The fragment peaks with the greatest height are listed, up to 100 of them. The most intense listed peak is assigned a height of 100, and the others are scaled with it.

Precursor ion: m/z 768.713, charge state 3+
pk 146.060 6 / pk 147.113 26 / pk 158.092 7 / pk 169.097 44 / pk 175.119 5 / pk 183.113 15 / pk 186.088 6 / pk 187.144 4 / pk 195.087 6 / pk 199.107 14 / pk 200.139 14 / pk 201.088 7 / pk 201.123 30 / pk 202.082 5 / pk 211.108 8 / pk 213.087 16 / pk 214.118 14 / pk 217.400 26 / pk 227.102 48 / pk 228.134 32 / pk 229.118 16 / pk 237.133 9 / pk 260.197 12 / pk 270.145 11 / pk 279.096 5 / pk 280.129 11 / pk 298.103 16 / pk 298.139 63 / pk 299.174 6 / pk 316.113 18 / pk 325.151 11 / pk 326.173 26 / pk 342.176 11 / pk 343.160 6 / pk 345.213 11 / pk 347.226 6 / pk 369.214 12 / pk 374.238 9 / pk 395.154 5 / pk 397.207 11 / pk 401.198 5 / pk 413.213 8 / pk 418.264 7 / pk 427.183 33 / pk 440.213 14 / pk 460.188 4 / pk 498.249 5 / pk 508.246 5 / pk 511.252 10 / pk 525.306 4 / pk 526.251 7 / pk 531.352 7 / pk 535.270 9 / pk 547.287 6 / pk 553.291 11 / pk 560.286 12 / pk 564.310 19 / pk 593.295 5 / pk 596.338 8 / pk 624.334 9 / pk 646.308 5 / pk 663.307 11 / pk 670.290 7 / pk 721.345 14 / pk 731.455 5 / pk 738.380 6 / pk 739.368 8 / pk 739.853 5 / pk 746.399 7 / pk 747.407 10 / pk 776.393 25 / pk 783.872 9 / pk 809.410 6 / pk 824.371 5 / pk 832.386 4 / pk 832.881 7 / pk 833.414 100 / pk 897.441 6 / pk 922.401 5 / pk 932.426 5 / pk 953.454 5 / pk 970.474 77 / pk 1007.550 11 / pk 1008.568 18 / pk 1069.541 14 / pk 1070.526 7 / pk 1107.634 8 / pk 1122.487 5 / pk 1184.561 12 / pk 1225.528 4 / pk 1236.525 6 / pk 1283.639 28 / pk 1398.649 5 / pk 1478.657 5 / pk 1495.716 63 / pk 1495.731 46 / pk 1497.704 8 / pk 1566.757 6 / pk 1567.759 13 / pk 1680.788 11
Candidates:
* APEVNLNAPDVDVHGPDW[Trp->Kynurenin]NLK [very likely, 90%]
Modifications: oxidation to kynurenine on W18; Elemental formula: C101H154N28O34; Share of listed intensity explained: 72%; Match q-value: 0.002; From protein: Neuroblast differentiation-associated protein AHNAK (AHNAK, Q09666); Location: 3453-3473; Observed mass: 2303.117 Da
Marked peaks:
147.113,y1
260.197,y2
374.238,y3
564.310,y4
776.393,y6
833.414,y7
970.474,y8
1069.541,y9
535.270,y9^2+
1184.561,y10
1283.639,y11
1398.649,y12
1495.716,y13
1566.757,y14
783.872,y14^2+
1680.788,y15
897.441,y16^2+
169.097,b2
298.139,b3
397.207,b4
511.252,b5
624.334,b6
738.380,b7
809.410,b8
547.287,y4-NH3
953.454,y8-NH3
739.853,y13-NH3^2+
832.386,y15-NH3^2+
280.129,b3-H2O
721.345,b7-NH3
270.145,a3
369.214,a4
596.338,a6
158.092,int NA-CO
186.088,int NA
195.087,int HG
199.107,int PE-CO
200.139,int NL-CO
201.123,int EV-CO
211.108,int EV-H2O
213.087,int PD
214.118,int VN
227.102,int PE
228.134,int NL
229.118,int EV
237.133,int VH
325.151,int EVN-H2O
326.173,int PEV
342.176,int NLN
343.160,int EVN
413.213,int NLNA
427.183,int PDVD
440.213,int PEVN
526.251,int PDVDV
663.307,int PDVDVH
832.881,y15-NH3^2+ M+1

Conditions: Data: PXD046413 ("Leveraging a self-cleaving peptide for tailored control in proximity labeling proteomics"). Organism: Homo sapiens. Peptides were generated by digestion with trypsin. Instrument of acquisition: Q Exactive HF. Multiply charged fragments may be listed at their singly charged m/z, since the data were charge-deconvoluted.